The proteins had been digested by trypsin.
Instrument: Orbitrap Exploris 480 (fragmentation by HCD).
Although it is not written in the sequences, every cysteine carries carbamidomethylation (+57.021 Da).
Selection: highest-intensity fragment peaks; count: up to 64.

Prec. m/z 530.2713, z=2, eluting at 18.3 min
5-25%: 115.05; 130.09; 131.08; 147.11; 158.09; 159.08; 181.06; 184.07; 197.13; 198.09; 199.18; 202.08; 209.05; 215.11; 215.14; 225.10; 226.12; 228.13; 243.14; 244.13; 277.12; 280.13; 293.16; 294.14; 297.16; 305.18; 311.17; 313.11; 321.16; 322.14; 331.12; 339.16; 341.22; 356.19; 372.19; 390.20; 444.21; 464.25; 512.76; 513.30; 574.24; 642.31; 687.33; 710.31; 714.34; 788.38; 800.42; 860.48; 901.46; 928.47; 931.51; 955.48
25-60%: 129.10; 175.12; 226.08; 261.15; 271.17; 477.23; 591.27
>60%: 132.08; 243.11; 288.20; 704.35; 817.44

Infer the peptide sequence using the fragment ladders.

Charge 2+ and m/z 530.2713 put the neutral mass of the precursor at 1058.528 Da.

y ions read from the C-terminal end; the starting point is water plus a proton (19.018):
y1 147.11: +128.09 = K
y2 261.15: +114.04 = N
y3 390.20: +129.05 = E
y4 477.23: +87.03 = S
y5 591.27: +114.04 = N
y6 704.35: +113.08 = L/I
y7 817.44: +113.09 = L/I
End of the y ladder to MH+: 242.10 = perhaps N + Q (order unknown)

The b ions, taken from the N-terminus, build up from a proton (1.007):
b2 243.11: +242.10 = perhaps N + Q (order unknown)
b3 356.19: +113.08 = L/I

So far the sequence reads <gap 242.10>LLNSENK, with masses in place of the unread parts. I and L are not distinguished.

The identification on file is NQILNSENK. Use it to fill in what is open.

NQ accounts for the 242.10 gap (calc. 242.102).
Calculated mass 1058.536 Da; observed 1058.528 Da.

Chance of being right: 0.99
Explained peaks:
147.11 y1
261.15 y2
390.20 y3
477.23 y4
591.27 y5
704.35 y6
817.44 y7
243.11 b2
356.19 b3
129.10 y1-H2O
130.09 y1-NH3
244.13 y2-NH3
372.19 y3-H2O
574.24 y5-NH3
687.33 y6-NH3
800.42 y7-NH3
928.47 y8-NH3
464.25 y8-H2O(2+)
225.10 b2-H2O
226.08 b2-NH3
339.16 b3-NH3
215.11 a2
184.07 NS-H2O internal
202.08 NS internal
228.13 LN internal
313.11 NSE-H2O internal
331.12 NSE internal
341.22 ILN internal
444.21 LNSE internal